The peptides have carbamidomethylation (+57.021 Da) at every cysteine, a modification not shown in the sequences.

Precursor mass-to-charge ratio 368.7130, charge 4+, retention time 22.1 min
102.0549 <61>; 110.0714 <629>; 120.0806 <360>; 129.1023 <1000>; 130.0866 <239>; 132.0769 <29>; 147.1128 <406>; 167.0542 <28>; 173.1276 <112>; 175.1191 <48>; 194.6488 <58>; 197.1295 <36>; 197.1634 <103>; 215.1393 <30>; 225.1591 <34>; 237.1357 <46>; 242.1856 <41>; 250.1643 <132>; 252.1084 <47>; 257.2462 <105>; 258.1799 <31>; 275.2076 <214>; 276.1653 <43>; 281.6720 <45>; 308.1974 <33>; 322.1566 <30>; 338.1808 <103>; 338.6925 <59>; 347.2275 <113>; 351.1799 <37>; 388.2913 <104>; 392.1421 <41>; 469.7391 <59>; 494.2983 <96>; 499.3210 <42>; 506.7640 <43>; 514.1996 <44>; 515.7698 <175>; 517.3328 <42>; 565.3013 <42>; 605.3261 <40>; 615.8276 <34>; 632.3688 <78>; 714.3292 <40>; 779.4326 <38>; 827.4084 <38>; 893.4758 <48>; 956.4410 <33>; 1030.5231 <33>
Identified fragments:
147.11 y1
275.21 y2
388.29 y3
194.65 y3 2+
517.33 y4
632.37 y5
779.43 y6
893.48 y7
1030.52 y8
515.77 y8 2+
565.30 y9 2+
615.83 y10 2+
242.19 b2
129.10 y1-H2O
130.09 y1-NH3
258.18 y2-NH3
499.32 y4-H2O
250.16 y4-H2O 2+
506.76 y8-H2O 2+
225.16 b2-NH3
281.67 b5-NH3 2+
338.69 b6-NH3 2+
469.74 b8-NH3 2+
197.13 int. LT-H2O
215.14 int. LT
237.14 int. VH
252.11 int. HN
338.18 int. TVH
351.18 int. VHN
392.14 int. FDE
102.05 E immonium
110.07 H immonium
120.08 F immonium
Proposed sequence: KLTVHNFDELKK (near certain)
Modified residues: none | Monoisotopic mass: 1470.8195 Da | Error: +2.3 ppm | Intensity explained: 82% | From protein: Collagen alpha-6(VI) chain (COL6A6, A6NMZ7) | Position in protein: 1155-1166 | Organism: Homo sapiens | Order taken from the database: K1-L2

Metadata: The sample was sourced from Homo sapiens. The digestion used trypsin. Instrument = Q Exactive HF; fragmentation = HCD.